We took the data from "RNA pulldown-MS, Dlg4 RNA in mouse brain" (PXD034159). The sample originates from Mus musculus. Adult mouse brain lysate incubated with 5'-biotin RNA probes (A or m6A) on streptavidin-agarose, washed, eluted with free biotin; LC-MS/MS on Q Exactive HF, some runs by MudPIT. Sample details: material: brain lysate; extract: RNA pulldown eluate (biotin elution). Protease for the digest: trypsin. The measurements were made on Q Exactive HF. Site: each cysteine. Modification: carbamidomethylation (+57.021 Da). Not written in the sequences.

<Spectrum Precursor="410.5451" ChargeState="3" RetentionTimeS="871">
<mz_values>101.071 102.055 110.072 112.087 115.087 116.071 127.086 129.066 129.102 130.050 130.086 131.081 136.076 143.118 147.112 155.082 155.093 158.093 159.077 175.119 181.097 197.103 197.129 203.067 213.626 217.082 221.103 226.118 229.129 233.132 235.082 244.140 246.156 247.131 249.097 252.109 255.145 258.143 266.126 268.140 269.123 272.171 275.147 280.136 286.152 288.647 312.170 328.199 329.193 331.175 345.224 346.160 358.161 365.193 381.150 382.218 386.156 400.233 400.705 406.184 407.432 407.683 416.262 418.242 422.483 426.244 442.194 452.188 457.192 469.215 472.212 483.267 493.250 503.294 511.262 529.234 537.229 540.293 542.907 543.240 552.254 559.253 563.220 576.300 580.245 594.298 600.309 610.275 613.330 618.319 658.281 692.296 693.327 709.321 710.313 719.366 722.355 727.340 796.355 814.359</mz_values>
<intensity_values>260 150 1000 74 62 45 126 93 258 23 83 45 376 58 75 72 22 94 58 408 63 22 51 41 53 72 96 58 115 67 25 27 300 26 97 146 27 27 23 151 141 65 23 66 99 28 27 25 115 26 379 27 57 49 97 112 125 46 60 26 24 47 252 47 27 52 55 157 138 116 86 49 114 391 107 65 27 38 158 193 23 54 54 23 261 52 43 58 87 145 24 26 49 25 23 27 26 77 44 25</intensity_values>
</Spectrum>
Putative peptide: ERPQTDSAVAR (99%)
PTMs: none; Chemical formula: C49H84N18O19; Bond coverage: 8 of 10; From protein: R3H and coiled-coil domain-containing protein 1 (R3hcc1, Q8BSI6); Residues: 452-462; Stretches of unproven order: E1-R2, P3-Q4
Marked peaks: 175.119 -> y1, 246.156 -> y2, 345.224 -> y3, 416.262 -> y4, 503.294 -> y5, 618.319 -> y6, 719.366 -> y7, 286.152 -> b2, 511.262 -> b4, 727.340 -> b6, 158.093 -> y1-NH3, 229.129 -> y2-NH3, 328.199 -> y3-NH3, 600.309 -> y6-H2O, 268.140 -> b2-H2O, 269.123 -> b2-NH3, 365.193 -> b3-H2O, 493.250 -> b4-H2O, 247.131 -> b4-H2O++, 594.298 -> b5-H2O, 709.321 -> b6-H2O, 710.313 -> b6-NH3, 796.355 -> b7-H2O, 102.055 -> a1, 483.267 -> a4, 258.143 -> int. SAV, 382.218 -> int. RPQ, 442.194 -> int. PQTD, 101.071 -> immonium Q, 112.087 -> immonium R-NH3